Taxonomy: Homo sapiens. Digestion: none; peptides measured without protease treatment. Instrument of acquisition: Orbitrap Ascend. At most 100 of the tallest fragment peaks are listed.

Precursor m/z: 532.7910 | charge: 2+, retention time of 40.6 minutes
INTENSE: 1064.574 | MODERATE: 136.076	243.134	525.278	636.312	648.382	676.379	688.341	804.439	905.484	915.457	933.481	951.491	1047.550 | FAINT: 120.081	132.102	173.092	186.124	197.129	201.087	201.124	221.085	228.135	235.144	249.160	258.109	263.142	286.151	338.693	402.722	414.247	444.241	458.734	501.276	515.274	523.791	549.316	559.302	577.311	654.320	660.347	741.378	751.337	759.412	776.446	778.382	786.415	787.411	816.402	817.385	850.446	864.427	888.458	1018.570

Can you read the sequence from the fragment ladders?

Neutral mass 1063.567 Da (precursor m/z 532.7910, 2+).

b ions in order from the N-terminus, measured from a proton (1.007):
b2 286.151: +285.144 = a gap consistent with E + R, or V + W
b3 414.247: +128.096 = K
b4 577.311: +163.064 = Y
b5 676.379: +99.068 = V
b6 804.439: +128.060 = Q
b7 933.481: +129.042 = E
Between the last b ion and the whole peptide (MH+ - H2O): 113.08 = L/I

Putting the steps together: <285.144>KYVQEL. This is not a full sequence. Leu and Ile weigh the same, so both are written L.

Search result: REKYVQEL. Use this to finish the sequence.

285.144: RE, 285.144 by calculation
Its calculated mass is 1063.566 Da, and the precursor gives 1063.567.

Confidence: 99%
Identified fragments: {"1064.574": "prec+", "804.439": "b6+", "933.481": "b7+", "676.379": "b5+", "648.382": "a5+", "243.134": "y2-H2O+", "136.076": "imm. Y", "905.484": "a7+", "787.411": "b6-NH3+", "577.311": "b4+", "523.791": "prec-H2O++", "458.734": "b7-NH3++", "132.102": "y1+", "338.693": "b5++", "286.151": "b2+", "414.247": "b3+", "549.316": "a4+", "559.302": "b4-H2O+", "776.446": "a6+", "402.722": "b6++"}